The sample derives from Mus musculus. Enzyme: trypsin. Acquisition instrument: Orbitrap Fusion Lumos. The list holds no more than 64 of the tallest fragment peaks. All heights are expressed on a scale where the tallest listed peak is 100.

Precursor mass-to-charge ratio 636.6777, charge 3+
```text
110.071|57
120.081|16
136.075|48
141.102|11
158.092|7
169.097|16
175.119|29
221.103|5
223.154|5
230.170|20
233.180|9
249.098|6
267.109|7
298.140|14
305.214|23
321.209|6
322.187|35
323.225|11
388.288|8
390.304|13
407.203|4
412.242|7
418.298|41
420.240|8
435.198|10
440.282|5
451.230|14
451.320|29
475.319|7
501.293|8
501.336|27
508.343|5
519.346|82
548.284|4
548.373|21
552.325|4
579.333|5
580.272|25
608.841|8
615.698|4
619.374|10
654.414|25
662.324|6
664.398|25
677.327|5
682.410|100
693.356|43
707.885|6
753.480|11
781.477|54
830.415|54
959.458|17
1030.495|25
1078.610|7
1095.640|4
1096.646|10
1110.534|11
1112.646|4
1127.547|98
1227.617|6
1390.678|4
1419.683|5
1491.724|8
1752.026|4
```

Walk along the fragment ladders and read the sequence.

Neutral precursor mass: 1907.011 Da, from m/z 636.6777 at charge 3+.

y series, C-terminal residue first, counted from water plus a proton (19.018):
y1 175.119: +156.101 = R
y2 322.187: +147.068 = F
y3 451.230: +129.043 = E
y4 580.272: +129.042 = E
y5 693.356: +113.084 = L/I
y6 830.415: +137.059 = H
y7 959.458: +129.043 = E
y8 1030.495: +71.037 = A
y9 1127.547: +97.052 = P
Remaining mass between the last y ion and MH+: 780.47 = unidentified residues

Reading the b ions from the N-terminus, with a proton (1.007) as the start:
b1 418.298: +417.291 = L/I with the terminal +304.21
b2 519.346: +101.048 = T
b3 682.410: +163.064 = Y
b4 781.477: +99.067 = V
b 1078.610: +297.133 = unidentified residues

[TMTpro]-ITYVPAEHLEEFR matches; calculated mass 1907.011 Da. The steps do not tell L from I, so the letters chosen there are not shown by the ladders.

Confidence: confident, 99%
What each peak is: 110.071 = imm(H) | 120.081 = imm(F) | 136.075 = imm(Y) | 141.102 = internal-PA-CO | 158.092 = y1-NH3 | 169.097 = internal-PA | 175.119 = y1 | 249.098 = internal-EH-H2O | 267.109 = internal-EH | 298.140 = internal-PAE | 305.214 = tag ion | 322.187 = y2 | 390.304 = a1 | 418.298 = b1 | 435.198 = internal-PAEH | 451.230 = y3 | 501.336 = b2-H2O | 519.346 = b2 | 548.284 = internal-PAEHL | 580.272 = y4 | 654.414 = a3 | 664.398 = b3-H2O | 677.327 = internal-PAEHLE | 682.410 = b3 | 693.356 = y5 | 753.480 = a4 | 781.477 = b4 | 830.415 = y6 | 959.458 = y7 | 1030.495 = y8 | 1078.610 = b7 | 1127.547 = y9